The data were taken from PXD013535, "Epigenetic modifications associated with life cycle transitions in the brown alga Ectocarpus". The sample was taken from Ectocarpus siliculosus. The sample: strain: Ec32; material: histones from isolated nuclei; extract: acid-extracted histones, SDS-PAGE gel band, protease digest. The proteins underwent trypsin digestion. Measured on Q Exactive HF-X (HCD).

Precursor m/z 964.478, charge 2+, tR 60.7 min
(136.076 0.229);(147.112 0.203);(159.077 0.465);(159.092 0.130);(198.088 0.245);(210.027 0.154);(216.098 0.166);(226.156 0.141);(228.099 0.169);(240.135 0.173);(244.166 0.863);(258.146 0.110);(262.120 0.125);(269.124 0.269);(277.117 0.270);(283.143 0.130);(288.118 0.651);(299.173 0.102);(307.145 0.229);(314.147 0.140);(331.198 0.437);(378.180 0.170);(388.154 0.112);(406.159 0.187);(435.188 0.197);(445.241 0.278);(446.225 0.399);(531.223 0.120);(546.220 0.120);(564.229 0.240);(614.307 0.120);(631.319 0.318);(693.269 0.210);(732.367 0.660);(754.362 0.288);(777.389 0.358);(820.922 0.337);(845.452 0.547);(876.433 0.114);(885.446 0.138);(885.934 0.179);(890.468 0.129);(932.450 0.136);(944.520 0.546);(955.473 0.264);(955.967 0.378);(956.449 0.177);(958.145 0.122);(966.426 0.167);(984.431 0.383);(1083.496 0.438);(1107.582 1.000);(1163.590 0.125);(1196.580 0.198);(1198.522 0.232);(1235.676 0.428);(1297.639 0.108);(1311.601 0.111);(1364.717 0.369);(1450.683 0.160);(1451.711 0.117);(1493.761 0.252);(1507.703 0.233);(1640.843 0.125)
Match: SAEFEEKYVITWNSPK
Posterior probability: 0.99
Matched intensity: 70%
Backbone bonds with an ion: 14 of 15
Species: Ectocarpus siliculosus
Precursor neutral mass: 1926.941 Da
Order not fixed by the main ion series: S1-A2
Explained peaks:
(136.076 0.229) [immonium Y];(147.112 0.203) [y1];(159.077 0.465) [b2];(159.092 0.130) [immonium W];(198.088 0.245) [?];(210.027 0.154) [?];(216.098 0.166) [?];(226.156 0.141) [y2-H2O];(228.099 0.169) [?];(240.135 0.173) [internal EK-H2O];(244.166 0.863) [y2];(258.146 0.110) [internal EK];(262.120 0.125) [?];(269.124 0.269) [?];(277.117 0.270) [internal EF];(283.143 0.130) [?];(288.118 0.651) [b3];(299.173 0.102) [?];(307.145 0.229) [?];(314.147 0.140) [?];(331.198 0.437) [y3];(378.180 0.170) [?];(388.154 0.112) [?];(406.159 0.187) [internal EFE];(435.188 0.197) [b4];(445.241 0.278) [y4];(446.225 0.399) [?];(531.223 0.120) [?];(546.220 0.120) [b5-H2O];(564.229 0.240) [b5];(614.307 0.120) [?];(631.319 0.318) [y5];(693.269 0.210) [b6];(732.367 0.660) [y6];(754.362 0.288) [?];(777.389 0.358) [?];(820.922 0.337) [y13(2+)];(845.452 0.547) [y7];(876.433 0.114) [y14-H2O(2+)];(885.446 0.138) [y14(2+)];(885.934 0.179) [?];(890.468 0.129) [?];(932.450 0.136) [?];(944.520 0.546) [y8];(955.473 0.264) [precursor-H2O(2+)];(955.967 0.378) [precursor-NH3(2+)];(956.449 0.177) [?];(958.145 0.122) [?];(966.426 0.167) [b8-H2O];(984.431 0.383) [b8];(1083.496 0.438) [b9];(1107.582 1.000) [y9];(1163.590 0.125) [?];(1196.580 0.198) [b10];(1198.522 0.232) [?];(1235.676 0.428) [y10];(1297.639 0.108) [b11];(1311.601 0.111) [?];(1364.717 0.369) [y11];(1450.683 0.160) [?];(1451.711 0.117) [?];(1493.761 0.252) [y12];(1507.703 0.233) [?];(1640.843 0.125) [y13]